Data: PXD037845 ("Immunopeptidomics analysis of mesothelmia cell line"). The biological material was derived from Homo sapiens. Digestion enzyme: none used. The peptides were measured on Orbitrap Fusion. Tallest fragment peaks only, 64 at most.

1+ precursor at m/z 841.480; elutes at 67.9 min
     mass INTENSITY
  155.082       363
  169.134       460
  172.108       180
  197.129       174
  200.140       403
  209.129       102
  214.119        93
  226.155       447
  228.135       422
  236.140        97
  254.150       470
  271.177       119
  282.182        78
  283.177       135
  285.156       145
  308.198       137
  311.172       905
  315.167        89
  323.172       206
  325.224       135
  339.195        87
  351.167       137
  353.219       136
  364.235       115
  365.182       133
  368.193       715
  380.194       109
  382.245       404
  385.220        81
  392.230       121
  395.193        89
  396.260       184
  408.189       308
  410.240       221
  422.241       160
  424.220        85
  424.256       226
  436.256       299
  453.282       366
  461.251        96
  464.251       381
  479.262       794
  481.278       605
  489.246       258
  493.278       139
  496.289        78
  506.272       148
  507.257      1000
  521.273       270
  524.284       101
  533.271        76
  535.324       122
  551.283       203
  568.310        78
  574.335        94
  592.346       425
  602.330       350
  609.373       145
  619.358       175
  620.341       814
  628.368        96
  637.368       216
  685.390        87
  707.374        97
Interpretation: GVGPVNISV [firm, 99%]
PTMs: none; Calculated mass: 840.4705 Da; Intensity explained: 40%; Backbone bonds with an ion: 6 of 8; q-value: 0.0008; Observed mass: 840.473 Da; Residues the ladder does not order: G1-V2, S8-V9
Interpreted peaks: y6 628.37, y7 685.39, b3 214.12, b4 311.17, b5 410.24, b6 524.28, b7 637.37, b5-18 392.23, b6-18 506.27, b6-17 507.26, b7-18 619.36, b7-17 620.34, b8-17 707.37, a4 283.18, a5 382.25, a6 496.29, a7 609.37, internal VGP 254.15, internal NIS 315.17, internal VGPV 353.22, internal GPVN 368.19, internal PVNI 424.26